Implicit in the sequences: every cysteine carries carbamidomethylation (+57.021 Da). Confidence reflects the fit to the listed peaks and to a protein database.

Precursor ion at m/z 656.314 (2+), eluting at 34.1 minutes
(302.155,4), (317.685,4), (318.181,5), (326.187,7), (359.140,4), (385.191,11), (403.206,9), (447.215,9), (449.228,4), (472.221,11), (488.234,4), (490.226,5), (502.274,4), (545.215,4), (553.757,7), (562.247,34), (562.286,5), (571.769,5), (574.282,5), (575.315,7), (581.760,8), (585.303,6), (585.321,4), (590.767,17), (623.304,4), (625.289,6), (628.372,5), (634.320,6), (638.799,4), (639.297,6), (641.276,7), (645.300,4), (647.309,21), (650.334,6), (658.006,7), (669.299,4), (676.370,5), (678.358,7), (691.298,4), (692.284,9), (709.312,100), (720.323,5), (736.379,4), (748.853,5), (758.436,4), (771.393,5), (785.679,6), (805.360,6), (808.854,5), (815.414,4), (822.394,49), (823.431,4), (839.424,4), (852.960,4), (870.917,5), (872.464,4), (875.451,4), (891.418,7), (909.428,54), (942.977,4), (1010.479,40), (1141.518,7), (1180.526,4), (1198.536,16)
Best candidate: IGMTSIFDENGK
Confidence: 99%
Could also be: -
PTMs: none
Theoretical neutral mass: 1310.6177 Da
Matched intensity: 68%
Observed mass: 1310.613 Da
Stretches of unproven order: N10-K12
Peak labels:
- y3 +NGK, 318.181
- y4 +E, 447.215
- y5 +D, 562.247
- y6 +F, 709.312
- y7 +I, 822.394
- y8 +S, 909.428
- y9 +T, 1010.479
- y10 +M, 1141.518
- y11 +G, 1198.536
- b3 +IGM, 302.155
- b4 +T, 403.206
- b5 +S, 490.226
- y5-17, 545.215
- y6-18, 691.298
- y6-17, 692.284
- y7-17, 805.360
- y8-18, 891.418
- y11-18, 1180.526
- y11-18^2, 590.767
- b4-18, 385.191
- b5-18, 472.221
- b6-18, 585.303
- p-18^2, 647.309

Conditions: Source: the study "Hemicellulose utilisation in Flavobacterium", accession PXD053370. Sample from Flavobacterium sp. F52. Conditions of this sample: strain: DSM2064 (UW101); material: whole cells; medium: minimal A medium with glucose. Enzyme: trypsin. Acquisition instrument: Orbitrap Fusion.